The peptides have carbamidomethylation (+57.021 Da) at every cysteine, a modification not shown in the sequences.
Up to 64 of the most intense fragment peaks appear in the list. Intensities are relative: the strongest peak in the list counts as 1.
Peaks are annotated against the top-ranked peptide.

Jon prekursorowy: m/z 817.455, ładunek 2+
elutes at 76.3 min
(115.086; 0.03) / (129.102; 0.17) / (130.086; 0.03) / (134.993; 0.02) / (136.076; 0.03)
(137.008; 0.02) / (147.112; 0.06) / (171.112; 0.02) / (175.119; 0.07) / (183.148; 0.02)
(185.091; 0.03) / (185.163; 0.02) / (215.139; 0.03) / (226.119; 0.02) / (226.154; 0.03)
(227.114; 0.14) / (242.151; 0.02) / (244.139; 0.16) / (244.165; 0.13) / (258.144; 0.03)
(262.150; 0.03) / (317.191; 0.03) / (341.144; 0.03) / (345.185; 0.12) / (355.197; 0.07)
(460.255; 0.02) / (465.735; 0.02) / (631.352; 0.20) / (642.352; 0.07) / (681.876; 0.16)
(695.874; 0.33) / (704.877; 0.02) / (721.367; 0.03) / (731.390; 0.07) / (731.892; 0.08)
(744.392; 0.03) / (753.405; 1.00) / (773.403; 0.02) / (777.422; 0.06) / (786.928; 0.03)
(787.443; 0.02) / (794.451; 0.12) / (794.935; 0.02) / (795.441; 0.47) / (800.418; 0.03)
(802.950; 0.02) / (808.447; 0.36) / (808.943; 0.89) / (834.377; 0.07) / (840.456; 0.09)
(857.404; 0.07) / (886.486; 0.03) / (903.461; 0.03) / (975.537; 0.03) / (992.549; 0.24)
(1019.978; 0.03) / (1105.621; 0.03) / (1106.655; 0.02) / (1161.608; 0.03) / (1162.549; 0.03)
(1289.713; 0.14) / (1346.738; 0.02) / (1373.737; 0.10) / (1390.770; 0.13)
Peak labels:
- 147.112: y1
- 244.165: y2
- 794.451: y7
- 992.549: y9
- 1289.713: y12
- 244.139: b2
- 345.185: b3
- 642.352: b6
- 840.456: b8
- 631.352: b12^2
- 695.874: b13^2
- 744.392: b14^2
- 129.102: y1-H2O
- 130.086: y1-NH3
- 226.154: y2-H2O
- 355.197: y3-H2O
- 777.422: y7-NH3
- 975.537: y9-NH3
- 227.114: b2-NH3
- 460.255: b9-H2O^2
- 317.191: a3
- 808.447: prec-H2O^2
- 808.943: prec-NH3^2
- 185.091: PS internal
Match: SRTPSLPTPPAREPK, probability 0.99
PTMs: none
Monoisotopic mass: 1632.8948 Da
Protein match: Microtubule-associated protein tau (MAPT, P57786)
Residues: 228-242
Measured neutral mass: 1632.895 Da

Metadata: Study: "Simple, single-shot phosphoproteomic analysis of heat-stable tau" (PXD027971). Organisms in this study: Macaca mulatta and Rattus norvegicus. Experimental condition: material: dorsolateral prefrontal cortex; time: 28.6 years of age; age group: aged; extract: heat-stable fraction, total lysate (unenriched). The sample was digested using trypsin. Spectra were acquired on Q Exactive.